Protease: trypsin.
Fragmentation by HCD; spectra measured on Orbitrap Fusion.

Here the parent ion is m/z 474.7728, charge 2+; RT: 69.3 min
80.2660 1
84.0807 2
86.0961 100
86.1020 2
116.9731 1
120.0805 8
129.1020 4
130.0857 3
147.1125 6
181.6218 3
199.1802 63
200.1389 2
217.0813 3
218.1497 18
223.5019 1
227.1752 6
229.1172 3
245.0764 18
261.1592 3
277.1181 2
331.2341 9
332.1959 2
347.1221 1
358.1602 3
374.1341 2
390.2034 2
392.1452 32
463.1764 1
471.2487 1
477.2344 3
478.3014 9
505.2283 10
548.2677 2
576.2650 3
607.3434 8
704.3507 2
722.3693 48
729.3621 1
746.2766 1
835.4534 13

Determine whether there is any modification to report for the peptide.
The answer is no.

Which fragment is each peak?
y1 (147.1125) | y2 (218.1497) | y3 (331.2341) | y4 (478.3014) | y5 (607.3434) | y6 (722.3693) | y7 (835.4534) | b2 (227.1752) | b4 (471.2487) | y1-H2O (129.1020) | y1-NH3 (130.0857) | y2-H2O (200.1389) | a2 (199.1802) | internal-DE-CO (217.0813) | internal-ID (229.1172) | internal-DE (245.0764) | internal-FL (261.1592) | internal-EF (277.1181) | internal-FLA (332.1959) | internal-IDE (358.1602) | internal-DEF-H2O (374.1341) | internal-EFL (390.2034) | internal-DEF (392.1452) | internal-IDEF (505.2283) | K-NH3 immonium (84.0807) | L/I immonium (86.0961) | F immonium (120.0805)

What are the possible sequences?
LIDEFLAK [confident]

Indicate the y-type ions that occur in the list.
y1, y2, y3, y4, y5, y6 and y7.

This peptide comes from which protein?
Trafficking protein particle complex subunit (TRAPPC3, F4K1U5), residues 73 to 80 (other genes whose proteins hold it: 1).

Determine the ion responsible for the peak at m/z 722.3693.
The identity of the m/z 722.3693 peak is y6: the last 6 residues (DEFLAK), charge 1+.